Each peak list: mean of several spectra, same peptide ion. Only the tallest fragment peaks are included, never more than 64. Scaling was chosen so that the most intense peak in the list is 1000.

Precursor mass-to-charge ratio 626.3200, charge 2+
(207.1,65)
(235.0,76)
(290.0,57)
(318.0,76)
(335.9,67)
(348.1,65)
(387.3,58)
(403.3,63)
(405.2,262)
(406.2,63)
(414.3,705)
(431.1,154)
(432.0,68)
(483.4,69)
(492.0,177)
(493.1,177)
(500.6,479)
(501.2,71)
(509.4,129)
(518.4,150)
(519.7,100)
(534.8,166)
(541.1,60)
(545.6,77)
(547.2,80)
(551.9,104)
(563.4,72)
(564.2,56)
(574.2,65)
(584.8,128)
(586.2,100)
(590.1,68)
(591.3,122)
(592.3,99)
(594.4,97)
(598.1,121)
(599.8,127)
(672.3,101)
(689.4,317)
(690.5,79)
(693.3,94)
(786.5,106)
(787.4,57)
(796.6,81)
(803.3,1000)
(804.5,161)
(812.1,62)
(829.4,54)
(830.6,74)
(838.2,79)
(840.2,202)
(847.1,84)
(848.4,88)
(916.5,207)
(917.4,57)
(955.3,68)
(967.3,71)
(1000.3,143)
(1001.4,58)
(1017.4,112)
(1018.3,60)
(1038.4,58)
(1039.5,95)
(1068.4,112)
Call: SFTINGNIGNSK
Estimated confidence: secure
Matched intensity: 44%
Bonds covered: 7 of 11
Source protein: Tripeptidyl-peptidase 2 homolog (tpp2, Q9UT05)
Protein positions: 526-537
Fragment ions:
a2 207.1
b2 235.0
b3-H2O 318.0
y3 348.1
y4-H2O 387.3
y4 405.2
y4 M+1 406.2
b4-H2O 431.1
y10-H2O^2+ 500.6
y5-NH3 501.2
y10^2+ 509.4
y5 518.4
b5 563.4
y7-NH3 672.3
y7 689.4
y7 M+1 690.5
y8 803.3
b8-H2O 829.4
y9 916.5
y9 M+1 917.4
y10 1017.4

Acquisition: Derived from Schizosaccharomyces pombe. Fragmented by CID. The fragment scans are low resolution (about ±0.5 m/z).